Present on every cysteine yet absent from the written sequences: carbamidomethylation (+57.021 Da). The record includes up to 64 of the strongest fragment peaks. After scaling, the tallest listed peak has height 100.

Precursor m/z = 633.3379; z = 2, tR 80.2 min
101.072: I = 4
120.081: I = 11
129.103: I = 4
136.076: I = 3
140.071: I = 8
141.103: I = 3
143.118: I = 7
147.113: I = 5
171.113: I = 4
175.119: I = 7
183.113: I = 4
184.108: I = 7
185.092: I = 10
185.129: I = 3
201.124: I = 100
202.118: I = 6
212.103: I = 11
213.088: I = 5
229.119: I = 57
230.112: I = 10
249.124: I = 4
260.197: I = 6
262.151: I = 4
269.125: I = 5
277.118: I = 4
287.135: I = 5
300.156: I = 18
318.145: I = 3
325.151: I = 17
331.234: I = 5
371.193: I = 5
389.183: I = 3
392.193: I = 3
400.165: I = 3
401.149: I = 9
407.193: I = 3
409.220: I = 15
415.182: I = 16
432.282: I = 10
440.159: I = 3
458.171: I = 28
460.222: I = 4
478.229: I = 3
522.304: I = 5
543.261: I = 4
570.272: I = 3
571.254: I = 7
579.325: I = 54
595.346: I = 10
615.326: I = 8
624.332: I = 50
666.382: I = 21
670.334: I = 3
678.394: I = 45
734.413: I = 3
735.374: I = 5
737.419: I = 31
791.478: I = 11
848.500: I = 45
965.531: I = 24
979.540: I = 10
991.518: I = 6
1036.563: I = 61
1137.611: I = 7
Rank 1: QTGMGLVGIFSR (near certain, 99%)
PTMs: none; Precursor mass error: +1.1 ppm; Explained intensity: 50%; Bonds covered: 11 of 11; From protein: Solute carrier family 22 member 13 (SLC22A13, Q9Y226); Residues: 450-461; Neutral mass: 1264.661 Da; Residues whose order the peaks leave open: none
Fragment ions: y_10 at 1036.56; y_5 at 579.33; p-18^2 at 624.33; y_8 at 848.50; y_6 at 678.39; b_5-17 at 458.17; y_3 at 409.22; imm(F) at 120.08; b_2-18 at 212.10; y_7 at 791.48; y_9 at 979.54; b_2 at 230.11; b_4-17 at 401.15; b_6-17 at 571.25; int(GL-28) at 143.12; y_11 at 1137.61; y_1 at 175.12; a_2 at 202.12; b_3-18 at 269.13; b_2-17 at 213.09; y_4 at 522.30; b_3 at 287.14; y_2 at 262.15; int(GL) at 171.11; a_1 at 101.07; y_3-17 at 392.19; b_6-18 at 570.27; b_4-18 at 400.17

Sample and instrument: Derived from Homo sapiens. Recorded for this sample: material: kidney tissue; method: LC-MS/MS, Q Exactive HF. Proteins were subjected to digestion with trypsin. Fragmentation was done with HCD.